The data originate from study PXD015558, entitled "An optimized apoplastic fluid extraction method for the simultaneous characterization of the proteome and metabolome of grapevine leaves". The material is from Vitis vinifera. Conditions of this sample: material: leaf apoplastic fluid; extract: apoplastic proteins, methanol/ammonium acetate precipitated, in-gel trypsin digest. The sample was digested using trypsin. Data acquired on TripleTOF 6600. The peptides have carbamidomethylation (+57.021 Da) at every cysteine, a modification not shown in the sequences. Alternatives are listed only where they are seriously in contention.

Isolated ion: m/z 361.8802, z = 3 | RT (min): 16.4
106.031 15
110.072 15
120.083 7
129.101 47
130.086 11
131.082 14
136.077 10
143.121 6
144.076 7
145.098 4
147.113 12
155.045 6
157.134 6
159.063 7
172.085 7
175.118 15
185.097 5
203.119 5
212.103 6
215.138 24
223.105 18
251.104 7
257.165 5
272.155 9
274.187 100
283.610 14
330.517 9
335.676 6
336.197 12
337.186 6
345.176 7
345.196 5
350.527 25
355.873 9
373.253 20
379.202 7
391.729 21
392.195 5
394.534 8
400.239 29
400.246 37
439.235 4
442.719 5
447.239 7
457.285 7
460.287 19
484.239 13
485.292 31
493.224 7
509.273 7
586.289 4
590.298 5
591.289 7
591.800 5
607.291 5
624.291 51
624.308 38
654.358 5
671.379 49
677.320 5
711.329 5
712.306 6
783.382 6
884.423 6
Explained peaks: 144.076 = a2+, 155.045 = b2-NH3+, 175.118 = y1+, 257.165 = a3+, 274.187 = y2+, 336.197 = y6++, 355.873 = p-H2O+++, 373.253 = y3+, 391.729 = y7-NH3++, 400.246 = y7++, 460.287 = y4+, 485.292 = y9++, 654.358 = y6-NH3+, 671.379 = y6+
Likeliest peptide: NGIKPNSVVR [0.99]
PTMs: none
Calculated monoisotopic mass: 1082.6196 Da
Precursor error: -0.8 ppm
Protein match: Alpha-amylase (VitviT2T_003515, A0ABY9BNL8)
Protein positions: 365-374